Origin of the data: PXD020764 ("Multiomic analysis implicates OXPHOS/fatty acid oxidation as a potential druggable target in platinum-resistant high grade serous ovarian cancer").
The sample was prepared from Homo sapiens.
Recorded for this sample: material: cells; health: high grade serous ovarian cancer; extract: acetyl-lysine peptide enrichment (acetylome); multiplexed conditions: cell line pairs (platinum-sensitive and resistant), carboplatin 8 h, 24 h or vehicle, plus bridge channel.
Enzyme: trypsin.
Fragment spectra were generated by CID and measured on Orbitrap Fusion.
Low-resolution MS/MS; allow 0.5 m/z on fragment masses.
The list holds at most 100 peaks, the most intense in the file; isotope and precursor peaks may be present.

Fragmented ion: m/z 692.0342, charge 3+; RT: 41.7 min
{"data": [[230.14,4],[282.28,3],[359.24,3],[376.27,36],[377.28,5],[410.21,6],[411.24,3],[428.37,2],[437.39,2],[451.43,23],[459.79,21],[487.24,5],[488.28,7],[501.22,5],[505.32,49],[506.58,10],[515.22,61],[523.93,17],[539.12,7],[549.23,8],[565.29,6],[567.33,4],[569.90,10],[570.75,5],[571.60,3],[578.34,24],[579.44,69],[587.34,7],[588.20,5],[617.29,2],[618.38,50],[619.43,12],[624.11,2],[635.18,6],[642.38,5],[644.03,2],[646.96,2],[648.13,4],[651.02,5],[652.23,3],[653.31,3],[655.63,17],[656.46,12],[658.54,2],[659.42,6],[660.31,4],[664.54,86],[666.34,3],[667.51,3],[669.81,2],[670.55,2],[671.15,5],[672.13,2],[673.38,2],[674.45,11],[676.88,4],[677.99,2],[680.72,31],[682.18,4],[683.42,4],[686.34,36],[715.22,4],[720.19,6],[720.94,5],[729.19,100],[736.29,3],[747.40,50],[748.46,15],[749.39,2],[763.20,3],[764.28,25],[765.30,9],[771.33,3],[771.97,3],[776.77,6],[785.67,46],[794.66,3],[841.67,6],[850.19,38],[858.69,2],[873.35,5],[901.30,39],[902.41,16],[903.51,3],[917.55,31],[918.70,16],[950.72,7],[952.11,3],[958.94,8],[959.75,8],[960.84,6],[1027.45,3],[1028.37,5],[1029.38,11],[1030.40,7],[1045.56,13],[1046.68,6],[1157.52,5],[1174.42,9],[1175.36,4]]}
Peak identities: 376.27 y(1) | 377.28 y(1) iso1 | 451.43 b(5)++ | 487.24 y(2)-H2O | 505.32 y(2) | 515.22 b(6)++ | 578.34 y(7)-H2O++ | 579.44 b(7)++ | 587.34 y(7)++ | 617.29 b(3)-H2O | 618.38 y(3) | 619.43 y(3) iso1 | 664.54 b(8)++ | 686.34 parent-H2O+++ | 729.19 b(9)++ | 747.40 y(4) | 748.46 y(4) iso1 | 764.28 b(4) | 765.30 b(4) iso1 | 785.67 b(10)++ | 850.19 b(11)++ | 901.30 b(5) | 902.41 b(5) iso1 | 917.55 y(5) | 918.70 y(5) iso1 | 1029.38 b(6) | 1030.40 b(6) iso1 | 1045.56 y(6) | 1046.68 y(6) iso1 | 1157.52 b(7)
Peptide: (+229.16)-EEFEHQQK(+42.01)ELEK(+229.16)
Confidence in the match: 99%
Not ruled out: nothing close
Elemental formula: C86[13C]8H146N20[15N]2O30
Cleavages seen: 8 of 11
Taxon: Homo sapiens
Order not fixed by the main ion series: E1-E4